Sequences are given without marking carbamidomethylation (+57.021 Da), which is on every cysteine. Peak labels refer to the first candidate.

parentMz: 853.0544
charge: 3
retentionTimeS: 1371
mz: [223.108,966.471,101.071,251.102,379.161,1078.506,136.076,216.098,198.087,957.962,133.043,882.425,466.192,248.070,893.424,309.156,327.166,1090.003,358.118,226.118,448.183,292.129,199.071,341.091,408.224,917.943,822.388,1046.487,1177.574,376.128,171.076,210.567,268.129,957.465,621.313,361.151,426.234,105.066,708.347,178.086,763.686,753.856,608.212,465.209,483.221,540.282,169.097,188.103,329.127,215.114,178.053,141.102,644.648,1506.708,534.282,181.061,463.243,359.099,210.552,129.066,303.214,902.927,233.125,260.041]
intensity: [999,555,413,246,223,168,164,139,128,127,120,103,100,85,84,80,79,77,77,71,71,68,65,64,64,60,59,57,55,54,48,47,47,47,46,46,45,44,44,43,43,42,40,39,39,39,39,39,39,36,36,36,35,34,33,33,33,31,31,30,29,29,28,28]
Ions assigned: 303.214 = y2 +RK | 463.243 = y3 +C | 534.282 = y4 +A | 621.313 = y5 +S | 708.347 = y6 +S | 822.388 = y7 +N | 893.424 = y8 +A | 1078.506 = y10 +GQ | 1177.574 = y11 +V | 1506.708 = y14 +NSQ | 753.856 = y14²⁺ | 882.425 = y17²⁺ +GTV | 917.943 = y18²⁺ +A | 966.471 = y19²⁺ +P | 1046.487 = y20²⁺ +C | 1090.003 = y21²⁺ +S | 251.102 = b2 +SY | 379.161 = b3 +Q | 466.192 = b4 +S | 957.465 = y19-H2O²⁺ | 957.962 = y19-NH3²⁺ | 361.151 = b3-H2O | 448.183 = b4-H2O | 608.212 = b5-H2O | 223.108 = a2 | 129.066 = int. AG | 141.102 = int. PA-CO | 169.097 = int. PA | 188.103 = int. QS-CO | 198.087 = int. QS-H2O | 216.098 = int. QS | 226.118 = int. PAG | 248.070 = int. SC | 292.129 = int. YQ | 327.166 = int. PAGT | 329.127 = int. CPA | 358.118 = int. QSC-H2O | 376.128 = int. QSC | 426.234 = int. PAGTV | 101.071 = immonium Q | 133.043 = immonium C(cam) | 136.076 = immonium Y
Best match: SYQSCPAGTVNSQVGQANSSACRK
Confidence in the match: 0.99
Also possible: n/a
Mods: only the fixed ones
Monoisotopic mass: 2556.1445 Da
Error: -1.2 ppm
Explained intensity: 84%
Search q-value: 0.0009
Observed mass: 2556.141 Da

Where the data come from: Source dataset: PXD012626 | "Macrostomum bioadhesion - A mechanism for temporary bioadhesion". The biological source of the sample is Macrostomum lignano. The sample: strain: DV1; material: adhesive footprints. Proteins were subjected to digestion with trypsin. Note that the data were acquired on Q Exactive with HCD fragmentation.